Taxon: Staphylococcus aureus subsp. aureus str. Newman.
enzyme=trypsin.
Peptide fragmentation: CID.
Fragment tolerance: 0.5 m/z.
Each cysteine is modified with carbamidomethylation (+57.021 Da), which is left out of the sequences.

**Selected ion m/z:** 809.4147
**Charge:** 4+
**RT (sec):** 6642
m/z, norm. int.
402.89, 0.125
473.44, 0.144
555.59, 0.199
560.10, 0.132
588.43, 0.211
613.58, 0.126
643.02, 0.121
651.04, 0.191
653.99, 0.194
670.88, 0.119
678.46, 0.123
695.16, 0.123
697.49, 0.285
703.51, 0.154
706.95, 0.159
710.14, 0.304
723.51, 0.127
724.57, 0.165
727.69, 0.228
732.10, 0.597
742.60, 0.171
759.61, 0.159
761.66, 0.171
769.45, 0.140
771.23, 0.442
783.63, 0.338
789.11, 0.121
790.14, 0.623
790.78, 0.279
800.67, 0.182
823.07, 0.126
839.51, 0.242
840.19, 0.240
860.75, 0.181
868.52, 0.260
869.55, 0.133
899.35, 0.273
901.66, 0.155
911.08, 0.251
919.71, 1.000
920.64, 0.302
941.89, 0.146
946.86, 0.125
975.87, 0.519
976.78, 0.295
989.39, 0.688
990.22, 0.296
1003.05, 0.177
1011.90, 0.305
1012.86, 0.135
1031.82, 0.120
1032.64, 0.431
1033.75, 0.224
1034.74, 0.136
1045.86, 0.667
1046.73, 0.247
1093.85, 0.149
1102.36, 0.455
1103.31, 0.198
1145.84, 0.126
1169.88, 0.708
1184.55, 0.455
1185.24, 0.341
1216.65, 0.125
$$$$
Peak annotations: 473.44 = y4; 588.43 = y5; 703.51 = y6; 402.89 = y7 2+; 1032.64 = y9; 1145.84 = y10; 742.60 = y13 2+; 771.23 = y14 2+; 613.58 = y16 3+; 1011.90 = y18 2+; 1184.55 = y21 2+; 790.14 = y21 3+; 823.07 = y22 3+; 769.45 = b6; 868.52 = b7; 643.02 = b11 2+; 989.39 = b17 2+; 1045.86 = b18 2+; 1102.36 = b19 2+; 919.71 = y16 2+ or y8; 975.87 = y26 3+ or y17 2+; 869.55 = b7 isotope; 1033.75 = y9 isotope
Proposed peptide: YFTKNDVPTFAICHGPQILIDTDDLKGR - 99%
Chemical formula: C145H224N38O44S
Theoretical neutral mass: 3233.6179 Da
Precursor error: +3.6 ppm
Matched intensity: 46%
Protein: Uncharacterized protein SAV1875 (SAV1875, P0A0K0)
Organism: Staphylococcus aureus